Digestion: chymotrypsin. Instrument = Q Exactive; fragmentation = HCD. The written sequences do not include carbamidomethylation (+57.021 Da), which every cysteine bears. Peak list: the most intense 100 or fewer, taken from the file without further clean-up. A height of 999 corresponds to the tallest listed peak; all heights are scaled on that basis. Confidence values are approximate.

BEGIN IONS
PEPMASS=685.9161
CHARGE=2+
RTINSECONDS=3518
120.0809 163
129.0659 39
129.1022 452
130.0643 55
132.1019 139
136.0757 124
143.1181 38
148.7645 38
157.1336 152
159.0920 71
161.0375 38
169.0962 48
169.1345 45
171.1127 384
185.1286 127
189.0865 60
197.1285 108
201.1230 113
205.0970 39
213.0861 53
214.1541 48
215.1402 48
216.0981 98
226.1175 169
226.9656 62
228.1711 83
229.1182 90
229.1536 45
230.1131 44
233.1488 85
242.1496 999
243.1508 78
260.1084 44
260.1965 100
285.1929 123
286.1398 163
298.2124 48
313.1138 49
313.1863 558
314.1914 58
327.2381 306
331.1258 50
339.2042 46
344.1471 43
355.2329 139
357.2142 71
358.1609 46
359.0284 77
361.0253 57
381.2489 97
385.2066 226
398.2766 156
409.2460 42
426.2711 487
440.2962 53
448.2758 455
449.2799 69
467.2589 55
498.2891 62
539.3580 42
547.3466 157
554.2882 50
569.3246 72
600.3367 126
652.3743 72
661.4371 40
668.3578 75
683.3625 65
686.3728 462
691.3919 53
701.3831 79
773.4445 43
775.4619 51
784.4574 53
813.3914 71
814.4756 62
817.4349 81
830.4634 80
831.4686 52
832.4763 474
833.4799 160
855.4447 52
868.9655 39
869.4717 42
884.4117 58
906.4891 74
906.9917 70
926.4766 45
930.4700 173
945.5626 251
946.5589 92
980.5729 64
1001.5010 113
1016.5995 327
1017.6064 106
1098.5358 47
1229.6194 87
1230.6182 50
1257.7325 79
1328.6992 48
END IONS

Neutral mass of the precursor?
That works out to 1369.818 Da: (m/z − 1.00728) × 2.

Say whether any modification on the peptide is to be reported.
None.

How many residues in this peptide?
It has 14 residues.

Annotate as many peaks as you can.
y1+ +L at 132.1019, y2+ +T at 233.1488, y4+ +KS at 448.2758, y5+ +V at 547.3466, y7+ +DL at 775.4619, y8+ +G at 832.4763, y9+ +I at 945.5626, y10+ +A at 1016.5995, y13+ +GAI at 1257.7325, b2+ +IG at 171.1127, b3+ +A at 242.1496, b4+ +I at 355.2329, b5+ +A at 426.2711, b6+ +I at 539.3580, y2-H2O+ at 215.1402, a2+ at 143.1181, a3+ at 214.1541, a4+ at 327.2381, a5+ at 398.2766, int IGD at 286.1398, int IAI at 298.2124, int GAIA at 313.1863, int GDLV at 385.2066, b3+ isotope at 243.1508, int GAIA isotope at 314.1914, y4+ isotope at 449.2799, y8+ isotope at 833.4799, y9+ isotope at 946.5589, y10+ isotope at 1017.6064

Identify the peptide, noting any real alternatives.
IGAIAIGDLVKSTL
Assignment confidence: 99%

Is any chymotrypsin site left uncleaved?
Yes, 1: after L9.

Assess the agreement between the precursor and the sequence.
By calculation the m/z is 685.9163, which means an error of -0.3 ppm.

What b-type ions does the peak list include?
b2, b3, b4, b5 and b6.

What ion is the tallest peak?
The signal at m/z 242.1496 is annotated b3+: the first 3 residues (IGA), charge 1+.